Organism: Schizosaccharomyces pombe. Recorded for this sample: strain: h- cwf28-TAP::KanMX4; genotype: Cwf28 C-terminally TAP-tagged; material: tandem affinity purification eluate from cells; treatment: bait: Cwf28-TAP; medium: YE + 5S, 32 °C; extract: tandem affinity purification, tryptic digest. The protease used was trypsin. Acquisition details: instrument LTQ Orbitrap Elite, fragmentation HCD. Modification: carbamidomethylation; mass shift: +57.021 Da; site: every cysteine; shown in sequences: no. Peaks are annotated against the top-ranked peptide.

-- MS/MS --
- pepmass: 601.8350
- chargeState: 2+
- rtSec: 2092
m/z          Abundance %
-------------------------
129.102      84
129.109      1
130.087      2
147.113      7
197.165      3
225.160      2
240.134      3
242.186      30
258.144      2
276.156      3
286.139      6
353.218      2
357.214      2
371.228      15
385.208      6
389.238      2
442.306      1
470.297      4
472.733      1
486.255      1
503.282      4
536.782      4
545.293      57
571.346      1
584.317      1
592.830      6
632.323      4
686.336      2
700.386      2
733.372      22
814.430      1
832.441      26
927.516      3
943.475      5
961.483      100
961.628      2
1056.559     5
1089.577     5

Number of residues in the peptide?
10 amino acid residues.

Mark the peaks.
- 147.11: y1
- 276.16: y2
- 389.24: y3
- 503.28: y4
- 632.32: y5
- 733.37: y6
- 832.44: y7
- 961.48: y8
- 1089.58: y9
- 545.29: y9²⁺
- 242.19: b2
- 371.23: b3
- 470.30: b4
- 571.35: b5
- 700.39: b6
- 814.43: b7
- 927.52: b8
- 1056.56: b9
- 129.10: y1-H2O
- 130.09: y1-NH3
- 258.14: y2-H2O
- 486.26: y4-NH3
- 943.48: y8-H2O
- 472.73: y8-NH3²⁺
- 536.78: y9-NH3²⁺
- 225.16: b2-NH3
- 353.22: b3-H2O
- 592.83: p-H2O²⁺
- 357.21: internal KEV

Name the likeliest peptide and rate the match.
IKEVTENLEK
Certainty: 99%
Other possibilities: n/a

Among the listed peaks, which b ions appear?
b2, b3, b4, b5, b6, b7, b8 and b9.

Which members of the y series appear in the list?
y1, y2, y3, y4, y5, y6, y7, y8 and y9.

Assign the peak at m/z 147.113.
m/z 147.113 corresponds to y1, i.e. the last residue (K), charge 1+.